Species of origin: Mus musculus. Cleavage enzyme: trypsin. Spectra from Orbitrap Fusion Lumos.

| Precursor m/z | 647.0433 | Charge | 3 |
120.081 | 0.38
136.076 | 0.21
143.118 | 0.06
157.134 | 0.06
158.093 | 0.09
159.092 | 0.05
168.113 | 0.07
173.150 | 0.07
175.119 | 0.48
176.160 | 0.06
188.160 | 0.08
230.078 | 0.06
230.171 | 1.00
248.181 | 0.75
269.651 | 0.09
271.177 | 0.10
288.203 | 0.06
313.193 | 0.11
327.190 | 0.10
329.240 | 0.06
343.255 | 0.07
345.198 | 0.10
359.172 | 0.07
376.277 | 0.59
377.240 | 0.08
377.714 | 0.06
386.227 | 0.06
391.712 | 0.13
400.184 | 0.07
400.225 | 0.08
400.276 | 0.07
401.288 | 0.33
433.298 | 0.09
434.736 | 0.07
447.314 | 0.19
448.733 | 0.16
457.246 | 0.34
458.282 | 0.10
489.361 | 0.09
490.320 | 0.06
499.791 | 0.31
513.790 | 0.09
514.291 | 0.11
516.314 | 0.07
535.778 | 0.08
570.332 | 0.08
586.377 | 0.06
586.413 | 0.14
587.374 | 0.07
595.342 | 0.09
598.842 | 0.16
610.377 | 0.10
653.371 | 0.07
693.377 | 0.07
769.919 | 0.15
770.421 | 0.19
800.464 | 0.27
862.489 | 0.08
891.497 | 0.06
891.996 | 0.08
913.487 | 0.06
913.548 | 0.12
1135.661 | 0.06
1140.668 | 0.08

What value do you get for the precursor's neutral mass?
Subtract 1.00728 from the m/z and multiply the result by 3: 1938.108 Da.

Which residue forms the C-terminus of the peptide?
Arginine (R)

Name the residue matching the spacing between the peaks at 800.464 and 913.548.
Observed difference: 113.084. Matching residue: leucine or isoleucine (L/I). Residue mass: 113.084.

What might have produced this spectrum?
* (+229.16)-FRHENIIGINDIIR [99%]

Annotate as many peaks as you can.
{"175.119": "y1", "288.203": "y2", "401.288": "y3", "516.314": "y4", "800.464": "y7", "913.548": "y8", "1140.668": "y10", "377.240": "b1", "400.225": "b4++", "913.487": "b5", "457.246": "b5++", "513.790": "b6++", "570.332": "b7++", "598.842": "b8++", "769.919": "b11++", "158.093": "y1-NH3", "271.177": "y2-NH3", "653.371": "b3-NH3", "327.190": "b3-NH3++", "391.712": "b4-NH3++", "448.733": "b5-NH3++", "400.184": "int. GIND", "120.081": "immonium F", "230.171": "tag ion", "514.291": "b6++ 13C", "770.421": "b11++ 13C"}